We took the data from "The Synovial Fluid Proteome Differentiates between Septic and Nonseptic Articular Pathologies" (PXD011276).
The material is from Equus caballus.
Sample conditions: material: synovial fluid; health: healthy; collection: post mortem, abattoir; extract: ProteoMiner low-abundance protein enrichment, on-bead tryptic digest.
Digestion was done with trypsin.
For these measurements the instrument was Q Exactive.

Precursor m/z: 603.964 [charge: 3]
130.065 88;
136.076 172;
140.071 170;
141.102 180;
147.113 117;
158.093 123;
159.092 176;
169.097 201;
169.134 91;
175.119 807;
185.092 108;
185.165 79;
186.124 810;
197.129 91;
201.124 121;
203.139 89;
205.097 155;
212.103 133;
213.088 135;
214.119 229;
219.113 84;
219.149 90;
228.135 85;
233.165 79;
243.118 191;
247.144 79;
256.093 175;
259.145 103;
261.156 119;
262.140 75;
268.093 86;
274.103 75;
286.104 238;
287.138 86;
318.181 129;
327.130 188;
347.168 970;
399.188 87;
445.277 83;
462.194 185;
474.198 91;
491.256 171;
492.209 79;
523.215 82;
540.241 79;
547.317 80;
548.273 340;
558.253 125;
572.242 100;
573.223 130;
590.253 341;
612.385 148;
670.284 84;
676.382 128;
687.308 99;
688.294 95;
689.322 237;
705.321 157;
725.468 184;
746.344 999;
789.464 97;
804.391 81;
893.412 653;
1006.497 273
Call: NVDGTAFVIFGVQDGDR, probability 0.99
From protein: Complement C3 (C3, A0A9L0RG95) | Location: 337-353 | Organism: Equus caballus | Measured neutral mass: 1808.870 Da
Marked peaks:
y7	746.344
y3	347.168
a2	186.124
y1	175.119
y8	893.412
y5	590.253
y9	1006.497
y6	689.322
b2	214.119
y4	462.194
internal-DGT-H2O	256.093
b7	705.321
internal-FG	205.097
y5-NH3	573.223
internal-AFV	318.181
b6	558.253
y1-NH3	158.093
y5-H2O	572.242
b7-H2O	687.308
b7-NH3	688.294
internal-FV-CO	219.149
internal-VQ	228.135
internal-AF	219.113
b8	804.391
internal-FV	247.144
b6-H2O	540.241
internal-DGT	274.103